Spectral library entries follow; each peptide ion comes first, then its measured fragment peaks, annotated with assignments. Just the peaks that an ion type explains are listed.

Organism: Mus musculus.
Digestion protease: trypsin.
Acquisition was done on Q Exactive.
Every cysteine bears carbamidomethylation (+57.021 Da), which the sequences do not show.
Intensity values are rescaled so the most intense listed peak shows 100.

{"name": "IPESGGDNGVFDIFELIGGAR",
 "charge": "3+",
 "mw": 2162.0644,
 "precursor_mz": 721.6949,
 "mzs": [158.0927, 175.1190, 199.1803, 227.1751, 233.1643, 235.1078, 246.1592, 249.1236, 261.1593, 263.1028, 277.1185, 303.1772, 343.1730, 360.1991, 376.1876, 390.2021, 456.2553, 473.2837, 543.2043, 586.3658, 656.2861, 697.3946, 715.4095, 770.3319, 810.3306, 827.3516, 862.4772, 898.4293, 908.4135, 909.3969, 926.4200, 975.5634, 1090.5905, 1171.5005, 1188.5193, 1237.6587, 1301.6068],
 "intensities": [4, 17, 12, 3, 3, 3, 2, 11, 2, 31, 25, 14, 12, 85, 4, 11, 3, 60, 11, 52, 10, 3, 54, 3, 10, 41, 100, 4, 4, 11, 47, 14, 27, 3, 70, 26, 16],
 "assignment": ["y1-NH3", "y1", "internal LI-CO", "internal LI", "internal IF-CO", "internal FD-CO", "y2", "internal FE-CO", "internal IF", "internal FD", "internal FE", "y3", "y4-NH3", "y4", "internal FDI", "internal IFE", "y5-NH3", "y5", "internal PESGGD", "y6", "b7", "y7-H2O", "y7", "b8", "b9-NH3", "b9", "y8", "a10", "b10-H2O", "b10-NH3", "b10", "y9", "y10", "b12-NH3", "b12", "y11", "b13"]}
Probability: 0.99

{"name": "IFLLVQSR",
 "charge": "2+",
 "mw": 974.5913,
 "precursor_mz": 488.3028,
 "mzs": [158.0926, 175.1186, 233.1641, 261.1600, 390.2086, 602.3567, 715.4431, 862.5165],
 "intensities": [9, 56, 65, 44, 9, 63, 100, 33],
 "assignment": ["y1-NH3", "y1", "a2", "b2", "y3", "y5", "y6", "y7"]}
Probability: 0.95

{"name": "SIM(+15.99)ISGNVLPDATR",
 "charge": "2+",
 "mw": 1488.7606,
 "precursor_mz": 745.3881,
 "mzs": [173.1288, 175.1188, 183.1131, 185.0926, 201.1235, 213.0874, 233.1314, 240.1336, 258.1445, 261.1272, 276.1694, 284.1605, 347.2045, 348.1591, 461.2446, 542.2565, 559.2841, 672.3713, 771.4350, 885.4786, 942.5002, 1029.5332, 1142.6144],
 "intensities": [25, 21, 10, 3, 24, 4, 20, 3, 4, 21, 3, 6, 29, 52, 4, 4, 73, 45, 11, 19, 56, 100, 47],
 "assignment": ["a2", "y1", "b2-H2O", "internal PD-CO", "b2", "internal PD", "internal IM(+15.99)-CO", "internal ISG-H2O", "internal ISG", "internal IM(+15.99)", "y2", "b3-CH4SO", "y3", "b3", "b4", "y5-NH3", "y5", "y6", "y7", "y8", "y9", "y10", "y11"]}
Probability: 0.99